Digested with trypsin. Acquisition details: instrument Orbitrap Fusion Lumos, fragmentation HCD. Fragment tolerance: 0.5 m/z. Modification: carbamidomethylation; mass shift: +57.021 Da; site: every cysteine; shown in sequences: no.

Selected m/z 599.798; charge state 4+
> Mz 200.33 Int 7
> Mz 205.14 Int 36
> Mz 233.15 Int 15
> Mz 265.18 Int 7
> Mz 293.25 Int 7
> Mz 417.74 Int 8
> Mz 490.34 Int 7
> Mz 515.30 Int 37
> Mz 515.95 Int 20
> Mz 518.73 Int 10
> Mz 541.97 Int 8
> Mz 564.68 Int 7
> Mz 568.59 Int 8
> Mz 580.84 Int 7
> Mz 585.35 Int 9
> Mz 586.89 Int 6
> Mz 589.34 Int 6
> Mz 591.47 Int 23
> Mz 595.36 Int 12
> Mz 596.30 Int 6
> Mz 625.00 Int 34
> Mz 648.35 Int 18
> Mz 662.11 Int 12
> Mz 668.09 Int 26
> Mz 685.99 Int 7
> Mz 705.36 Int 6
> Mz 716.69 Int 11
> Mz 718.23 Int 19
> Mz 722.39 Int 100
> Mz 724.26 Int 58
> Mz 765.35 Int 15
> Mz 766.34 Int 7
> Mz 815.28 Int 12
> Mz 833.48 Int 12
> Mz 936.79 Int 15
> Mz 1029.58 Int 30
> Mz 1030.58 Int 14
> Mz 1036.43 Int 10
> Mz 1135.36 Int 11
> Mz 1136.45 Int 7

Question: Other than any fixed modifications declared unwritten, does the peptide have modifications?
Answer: Nope.

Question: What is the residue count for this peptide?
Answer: Its length is 20 residues.

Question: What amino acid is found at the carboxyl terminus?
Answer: R (arginine).

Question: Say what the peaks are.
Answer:
m/z 205.14: a2
m/z 233.15: b2
m/z 490.34: y4
m/z 515.30: y9++
m/z 564.68: y10++
m/z 625.00: y16+++
m/z 668.09: y17+++
m/z 722.39: y18+++
m/z 724.26: b12-H2O++ or b12-NH3++
m/z 833.48: y7
m/z 936.79: y16++
m/z 1029.58: y9
m/z 1030.58: y9 iso1

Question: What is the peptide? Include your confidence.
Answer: TMYEALCRNEVPVSQKDISR
Match confidence: 0.99

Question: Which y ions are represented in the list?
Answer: y4, y7, y9, y10, y16, y17 and y18.

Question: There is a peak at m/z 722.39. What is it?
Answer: The peak at m/z 722.39 comes from y18+++, that is, the last 18 residues (YEALCRNEVPVSQKDISR), charge 3+.